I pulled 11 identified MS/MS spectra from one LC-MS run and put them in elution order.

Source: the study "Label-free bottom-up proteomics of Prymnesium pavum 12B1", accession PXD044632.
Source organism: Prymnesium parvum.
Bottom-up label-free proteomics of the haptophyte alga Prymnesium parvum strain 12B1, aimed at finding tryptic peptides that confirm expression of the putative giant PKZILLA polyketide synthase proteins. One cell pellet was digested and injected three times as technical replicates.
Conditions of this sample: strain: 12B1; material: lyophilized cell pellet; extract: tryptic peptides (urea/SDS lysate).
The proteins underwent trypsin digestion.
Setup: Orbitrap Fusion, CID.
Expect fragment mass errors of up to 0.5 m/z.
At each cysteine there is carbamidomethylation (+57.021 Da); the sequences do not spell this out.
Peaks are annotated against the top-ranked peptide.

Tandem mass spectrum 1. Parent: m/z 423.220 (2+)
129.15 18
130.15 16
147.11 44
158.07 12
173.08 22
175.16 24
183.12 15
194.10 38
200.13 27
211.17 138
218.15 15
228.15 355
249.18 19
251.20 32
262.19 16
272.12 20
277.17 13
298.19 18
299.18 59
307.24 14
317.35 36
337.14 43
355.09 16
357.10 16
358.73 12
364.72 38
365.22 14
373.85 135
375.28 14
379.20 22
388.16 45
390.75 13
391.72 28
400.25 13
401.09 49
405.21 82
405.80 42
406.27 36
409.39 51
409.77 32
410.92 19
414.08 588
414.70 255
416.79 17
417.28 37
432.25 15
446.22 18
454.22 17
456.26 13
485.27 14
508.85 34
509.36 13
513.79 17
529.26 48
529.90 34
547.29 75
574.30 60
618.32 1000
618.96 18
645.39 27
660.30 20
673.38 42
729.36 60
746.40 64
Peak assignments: 147.11 = y1 +K; 317.35 = y3 +VA; 547.29 = y5 +DD; 618.32 = y6 +A; 746.40 = y7 +Q; 373.85 = y7²⁺; 228.15 = b2 +VQ; 729.36 = y7-NH3; 211.17 = b2-NH3
Putative peptide: VQADDVAK (prob. 99%)
Monoisotopic mass: 844.4290 Da
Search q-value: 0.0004
Measured neutral mass: 844.425 Da

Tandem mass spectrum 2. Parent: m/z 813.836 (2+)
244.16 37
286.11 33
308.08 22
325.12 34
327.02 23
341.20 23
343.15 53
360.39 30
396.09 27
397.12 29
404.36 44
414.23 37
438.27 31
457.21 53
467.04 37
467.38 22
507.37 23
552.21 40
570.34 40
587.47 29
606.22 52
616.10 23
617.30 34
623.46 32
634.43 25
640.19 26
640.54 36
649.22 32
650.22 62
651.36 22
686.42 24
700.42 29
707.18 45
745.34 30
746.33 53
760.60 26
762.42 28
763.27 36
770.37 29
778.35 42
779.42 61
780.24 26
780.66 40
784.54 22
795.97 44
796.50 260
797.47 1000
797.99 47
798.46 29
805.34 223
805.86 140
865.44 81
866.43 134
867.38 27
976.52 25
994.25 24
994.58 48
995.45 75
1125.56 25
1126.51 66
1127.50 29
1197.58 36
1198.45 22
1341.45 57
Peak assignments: 244.16 = y2 +PK; 404.36 = y3 +C; 778.35 = y7; 865.44 = y8 +S; 994.58 = y9 +E; 1125.56 = y10 +M; 762.42 = b8; 976.52 = y9-H2O; 414.23 = b5-NH3; 745.34 = b8-NH3
Putative peptide: QSAGSAMESESGTCPK (prob. 90%)
Monoisotopic mass: 1625.6661 Da
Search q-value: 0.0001
Measured neutral mass: 1625.657 Da

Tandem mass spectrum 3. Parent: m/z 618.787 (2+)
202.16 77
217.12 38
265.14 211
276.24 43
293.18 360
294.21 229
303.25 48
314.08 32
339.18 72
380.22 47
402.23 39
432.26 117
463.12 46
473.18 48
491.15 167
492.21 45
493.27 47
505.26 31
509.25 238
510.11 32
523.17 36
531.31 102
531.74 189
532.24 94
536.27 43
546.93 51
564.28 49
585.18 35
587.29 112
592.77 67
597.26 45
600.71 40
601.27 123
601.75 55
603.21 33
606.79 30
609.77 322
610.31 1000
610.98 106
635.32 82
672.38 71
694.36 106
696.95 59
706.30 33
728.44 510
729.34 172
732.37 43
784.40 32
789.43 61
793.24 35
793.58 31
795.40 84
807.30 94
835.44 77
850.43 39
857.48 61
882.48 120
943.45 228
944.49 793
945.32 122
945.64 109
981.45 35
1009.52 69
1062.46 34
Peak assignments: 303.25 = y3 +GVK; 728.44 = y7; 857.48 = y8 +E; 944.49 = y9 +S; 293.18 = b2 +YE; 380.22 = b3 +S; 509.25 = b4 +E; 491.15 = b4-H2O; 265.14 = a2; 609.77 = p-H2O²⁺; 492.21 = b4-H2O 13C; 510.11 = b4 13C; 729.34 = y7 13C; 945.32 = y9 13C
Putative peptide: YESEPDVNGVK (prob. 90%)
Monoisotopic mass: 1235.5670 Da
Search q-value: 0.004
Measured neutral mass: 1235.559 Da

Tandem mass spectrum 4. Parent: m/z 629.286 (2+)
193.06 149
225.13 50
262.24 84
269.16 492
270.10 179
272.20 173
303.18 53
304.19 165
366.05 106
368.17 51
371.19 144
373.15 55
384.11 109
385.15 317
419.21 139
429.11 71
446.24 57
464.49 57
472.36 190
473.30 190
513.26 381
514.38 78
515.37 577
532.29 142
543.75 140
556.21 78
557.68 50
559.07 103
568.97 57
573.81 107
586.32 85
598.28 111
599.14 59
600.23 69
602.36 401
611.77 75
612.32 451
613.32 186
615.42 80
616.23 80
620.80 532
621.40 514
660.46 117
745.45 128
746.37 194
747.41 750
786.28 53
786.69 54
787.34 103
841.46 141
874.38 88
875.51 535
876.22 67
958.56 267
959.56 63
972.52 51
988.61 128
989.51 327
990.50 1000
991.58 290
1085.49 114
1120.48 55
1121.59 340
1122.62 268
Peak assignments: 262.24 = y2 +SR; 472.36 = y4 +PI; 745.45 = y6 +LC; 874.38 = y7 +E; 989.51 = y8 +D; 1120.48 = y9 +M; 269.16 = b2 +HM; 384.11 = b3 +D; 513.26 = b4 +E; 786.28 = b6 +LC; 615.42 = y5-NH3; 972.52 = y8-NH3; 366.05 = b3-H2O; 598.28 = a5; 514.38 = b4 13C
Putative peptide: HMDELCPISR (prob. 99%)
Monoisotopic mass: 1256.5642 Da
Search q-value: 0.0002
Measured neutral mass: 1256.557 Da

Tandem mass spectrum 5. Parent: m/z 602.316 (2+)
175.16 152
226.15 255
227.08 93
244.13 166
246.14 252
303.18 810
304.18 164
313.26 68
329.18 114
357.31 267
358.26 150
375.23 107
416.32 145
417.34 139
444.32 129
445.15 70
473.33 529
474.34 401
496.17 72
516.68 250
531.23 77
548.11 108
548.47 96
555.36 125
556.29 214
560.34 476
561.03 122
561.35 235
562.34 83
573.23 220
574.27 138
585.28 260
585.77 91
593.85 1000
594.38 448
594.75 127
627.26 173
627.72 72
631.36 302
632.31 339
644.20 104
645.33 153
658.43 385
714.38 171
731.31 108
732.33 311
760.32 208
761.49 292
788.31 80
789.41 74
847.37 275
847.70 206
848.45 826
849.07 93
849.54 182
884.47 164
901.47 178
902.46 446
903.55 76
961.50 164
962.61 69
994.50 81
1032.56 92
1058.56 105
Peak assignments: 175.16 = y1 +R; 246.14 = y2 +A; 303.18 = y3 +G; 416.32 = y4 +L; 473.33 = y5 +G; 560.34 = y6 +S; 631.36 = y7 +A; 760.32 = y8 +E; 847.37 = y9 +S; 244.13 = b3 +ATA; 357.31 = b4 +L; 444.32 = b5 +S; 573.23 = b6 +E; 644.20 = b7 +A; 731.31 = b8 +S; 788.31 = b9 +G; 901.47 = b10 +L; 226.15 = b3-H2O; 555.36 = b6-H2O; 329.18 = a4
Putative peptide: ATALSEASGLGAR (prob. 99%)
Monoisotopic mass: 1202.6255 Da
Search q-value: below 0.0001
Measured neutral mass: 1202.617 Da

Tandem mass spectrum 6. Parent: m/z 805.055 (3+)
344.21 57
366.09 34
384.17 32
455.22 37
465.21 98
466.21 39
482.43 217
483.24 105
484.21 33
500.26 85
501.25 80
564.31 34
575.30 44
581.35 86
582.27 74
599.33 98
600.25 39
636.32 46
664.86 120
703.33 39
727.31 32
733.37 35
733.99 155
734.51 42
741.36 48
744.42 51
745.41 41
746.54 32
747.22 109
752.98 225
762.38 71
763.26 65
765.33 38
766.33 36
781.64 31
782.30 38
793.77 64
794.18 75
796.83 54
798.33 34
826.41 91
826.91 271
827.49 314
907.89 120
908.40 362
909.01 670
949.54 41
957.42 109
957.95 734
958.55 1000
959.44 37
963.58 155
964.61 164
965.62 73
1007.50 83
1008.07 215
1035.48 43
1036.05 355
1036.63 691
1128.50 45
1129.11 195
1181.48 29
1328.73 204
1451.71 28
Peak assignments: 636.32 = y6; 963.58 = y9 +PTE; 826.41 = y16²⁺; 908.40 = y17²⁺ +Y; 957.95 = y18²⁺ +V; 344.21 = b4; 500.26 = b6 +GV; 599.33 = b7 +V; 762.38 = b8 +Y; 384.17 = b5-NH3; 581.35 = b7-H2O; 744.42 = b8-H2O; 909.01 = b19-H2O²⁺; 482.43 = y9²⁺ or b6-H2O; 1007.50 = y19²⁺ or a11; 600.25 = b7 13C
Putative peptide: ASGQGVVYGESTEGKPTEGGYIAR (prob. 99%)
Monoisotopic mass: 2412.1557 Da
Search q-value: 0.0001
Measured neutral mass: 2412.143 Da

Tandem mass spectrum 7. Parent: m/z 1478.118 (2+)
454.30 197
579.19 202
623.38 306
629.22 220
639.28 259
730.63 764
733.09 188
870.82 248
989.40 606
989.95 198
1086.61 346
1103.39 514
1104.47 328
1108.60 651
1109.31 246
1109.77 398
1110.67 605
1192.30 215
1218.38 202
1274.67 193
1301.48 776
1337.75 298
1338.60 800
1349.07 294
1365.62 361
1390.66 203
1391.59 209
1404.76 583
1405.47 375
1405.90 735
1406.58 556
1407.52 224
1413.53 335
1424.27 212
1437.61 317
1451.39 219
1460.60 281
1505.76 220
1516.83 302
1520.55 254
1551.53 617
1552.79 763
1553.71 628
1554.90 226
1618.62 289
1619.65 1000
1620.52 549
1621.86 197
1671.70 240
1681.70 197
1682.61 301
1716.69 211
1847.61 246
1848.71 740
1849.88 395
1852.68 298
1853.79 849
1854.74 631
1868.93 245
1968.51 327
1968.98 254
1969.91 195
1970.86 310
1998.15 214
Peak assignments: 730.63 = y6; 1103.39 = y9 +DEE; 1218.38 = y10 +D; 1404.76 = y12 +EG; 1618.62 = y14 +VD; 1847.61 = y16 +ND; 639.28 = b6; 1108.60 = b11; 1337.75 = b13 +ND; 1551.53 = b15 +VD; 1852.68 = b18 +EGD; 1716.69 = y15-NH3; 1104.47 = y9 13C
Putative peptide: LNKPADEPAGDNDVDEGDDEEPEKDEL (prob. 90%)
Monoisotopic mass: 2954.2425 Da
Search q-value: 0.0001
Measured neutral mass: 2954.221 Da

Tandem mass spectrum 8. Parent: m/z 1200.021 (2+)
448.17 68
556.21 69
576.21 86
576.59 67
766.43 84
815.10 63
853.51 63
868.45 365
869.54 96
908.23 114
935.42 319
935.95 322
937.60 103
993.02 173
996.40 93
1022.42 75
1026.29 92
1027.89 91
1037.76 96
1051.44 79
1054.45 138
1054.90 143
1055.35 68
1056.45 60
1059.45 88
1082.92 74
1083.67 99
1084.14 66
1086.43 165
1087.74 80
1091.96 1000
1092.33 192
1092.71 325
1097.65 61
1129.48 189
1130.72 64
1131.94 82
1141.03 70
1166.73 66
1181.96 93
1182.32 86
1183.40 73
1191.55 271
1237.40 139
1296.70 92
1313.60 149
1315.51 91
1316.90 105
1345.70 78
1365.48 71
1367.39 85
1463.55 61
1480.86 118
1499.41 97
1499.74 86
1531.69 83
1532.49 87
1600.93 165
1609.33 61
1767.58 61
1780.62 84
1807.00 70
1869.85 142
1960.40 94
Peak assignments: 576.21 = y5; 868.45 = y7 +YE; 1054.45 = y9 +AD; 1313.60 = y11 +CV; 1499.74 = y12 +W; 1869.85 = y16; 935.42 = y16²⁺; 993.02 = y17²⁺ +D; 1091.96 = y19²⁺ +PT; 1086.43 = b10; 1345.70 = b12 +CV; 1531.69 = b14 +AD; 1082.92 = y19-H2O²⁺; 869.54 = y7 13C; 1532.49 = b14 13C
Putative peptide: TDPTDGGQQWCVADYEATKEK (prob. 90%)
Monoisotopic mass: 2398.0383 Da
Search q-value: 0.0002
Measured neutral mass: 2398.027 Da

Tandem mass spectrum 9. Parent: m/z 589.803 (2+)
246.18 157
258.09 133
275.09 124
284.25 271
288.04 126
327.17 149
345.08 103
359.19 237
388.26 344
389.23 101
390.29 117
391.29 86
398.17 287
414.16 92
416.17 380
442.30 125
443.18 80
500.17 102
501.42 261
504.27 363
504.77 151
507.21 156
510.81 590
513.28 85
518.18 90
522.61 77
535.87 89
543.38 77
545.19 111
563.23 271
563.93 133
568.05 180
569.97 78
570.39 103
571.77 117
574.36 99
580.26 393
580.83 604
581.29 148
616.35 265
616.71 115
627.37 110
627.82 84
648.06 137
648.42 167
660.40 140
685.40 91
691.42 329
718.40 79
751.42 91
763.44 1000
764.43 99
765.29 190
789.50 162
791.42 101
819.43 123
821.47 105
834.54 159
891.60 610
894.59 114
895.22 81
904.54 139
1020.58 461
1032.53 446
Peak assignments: 275.09 = y2 +QK; 388.26 = y3 +L; 501.42 = y4 +L; 616.35 = y5 +D; 763.44 = y6 +F; 834.54 = y7 +A; 891.60 = y8 +G; 1020.58 = y9 +E; 510.81 = y9²⁺; 288.04 = b3 +SAE; 345.08 = b4 +G; 416.17 = b5 +A; 563.23 = b6 +F; 791.42 = b8 +DL; 904.54 = b9 +L; 1032.53 = b10 +Q; 327.17 = b4-H2O; 398.17 = b5-H2O; 545.19 = b6-H2O; 580.83 = p-H2O²⁺; 389.23 = y3 13C; 764.43 = y6 13C
Putative peptide: SAEGAFDLLQK (prob. 99%)
Monoisotopic mass: 1177.5979 Da
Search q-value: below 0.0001
Measured neutral mass: 1177.591 Da

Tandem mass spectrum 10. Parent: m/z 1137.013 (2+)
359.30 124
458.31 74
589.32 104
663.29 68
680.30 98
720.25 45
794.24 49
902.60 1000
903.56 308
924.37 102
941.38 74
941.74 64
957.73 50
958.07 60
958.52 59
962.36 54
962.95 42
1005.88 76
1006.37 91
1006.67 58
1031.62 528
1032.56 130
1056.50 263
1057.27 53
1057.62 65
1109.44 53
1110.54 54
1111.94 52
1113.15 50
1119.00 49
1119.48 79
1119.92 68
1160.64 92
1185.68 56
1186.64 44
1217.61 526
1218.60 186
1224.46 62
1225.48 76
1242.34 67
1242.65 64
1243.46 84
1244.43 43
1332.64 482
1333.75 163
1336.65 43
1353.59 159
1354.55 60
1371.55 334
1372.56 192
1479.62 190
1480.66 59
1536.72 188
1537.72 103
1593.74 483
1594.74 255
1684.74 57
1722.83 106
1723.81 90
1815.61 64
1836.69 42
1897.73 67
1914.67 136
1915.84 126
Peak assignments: 359.30 = y3 +IVK; 458.31 = y4 +V; 589.32 = y5 +M; 902.60 = y8 +PSE; 1031.62 = y9 +E; 1160.64 = y10 +E; 1217.61 = y11 +G; 1332.64 = y12 +D; 1479.62 = y13 +F; 1536.72 = y14 +G; 1593.74 = y15 +G; 1722.83 = y16 +E; 962.36 = y18²⁺ +SN; 1006.37 = y19²⁺ +S; 680.30 = b6; 794.24 = b8 +GG; 941.38 = b9 +F; 1056.50 = b10 +D; 1242.65 = b12 +GE; 1371.55 = b13 +E; 1684.74 = b16 +PSE; 1815.61 = b17 +M; 1914.67 = b18 +V; 663.29 = b6-NH3; 720.25 = b7-NH3; 924.37 = b9-NH3; 1224.46 = b12-H2O; 1225.48 = b12-NH3; 1353.59 = b13-H2O; 1897.73 = b18-NH3; 903.56 = y8 13C; 1032.56 = y9 13C; 1218.60 = y11 13C; 1333.75 = y12 13C; 1372.56 = b13 13C; 1480.66 = y13 13C; 1537.72 = y14 13C; 1594.74 = y15 13C; 1723.81 = y16 13C; 1915.84 = b18 13C
Putative peptide: VYSSNEGGFDGEEPSEMVIVK (prob. 99%)
Monoisotopic mass: 2272.0205 Da
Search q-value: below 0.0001
Measured neutral mass: 2272.011 Da

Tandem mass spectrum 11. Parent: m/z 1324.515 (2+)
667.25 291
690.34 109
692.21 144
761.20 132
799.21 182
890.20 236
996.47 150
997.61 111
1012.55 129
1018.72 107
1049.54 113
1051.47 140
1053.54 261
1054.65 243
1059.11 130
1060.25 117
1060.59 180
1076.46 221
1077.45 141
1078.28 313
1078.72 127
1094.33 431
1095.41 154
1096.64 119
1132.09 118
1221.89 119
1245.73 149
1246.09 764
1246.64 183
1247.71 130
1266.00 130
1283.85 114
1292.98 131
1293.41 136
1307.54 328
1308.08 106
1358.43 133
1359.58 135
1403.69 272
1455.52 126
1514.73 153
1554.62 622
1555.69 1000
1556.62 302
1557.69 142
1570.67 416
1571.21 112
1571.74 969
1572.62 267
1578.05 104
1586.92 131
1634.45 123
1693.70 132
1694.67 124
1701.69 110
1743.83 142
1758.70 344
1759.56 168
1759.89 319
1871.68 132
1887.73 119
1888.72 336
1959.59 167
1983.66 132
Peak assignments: 667.25 = y5; 996.47 = y8 +PTM; 1053.54 = y9 +G; 1554.62 = y13; 1701.69 = y14 +M(ox); 1758.70 = y15 +G; 1887.73 = y16 +E; 1245.73 = y22²⁺; 690.34 = b7; 761.20 = b8 +A; 890.20 = b9 +E; 1094.33 = b11 +GM(ox); 1634.45 = b16-H2O; 997.61 = y8 13C; 1095.41 = b11 13C; 1759.56 = y15 13C
Putative peptide: ASPMGDMAEGM(ox)PDCEGPTMYDLEK (prob. 90%)
Monoisotopic mass: 2647.0256 Da
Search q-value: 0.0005
Measured neutral mass: 2647.015 Da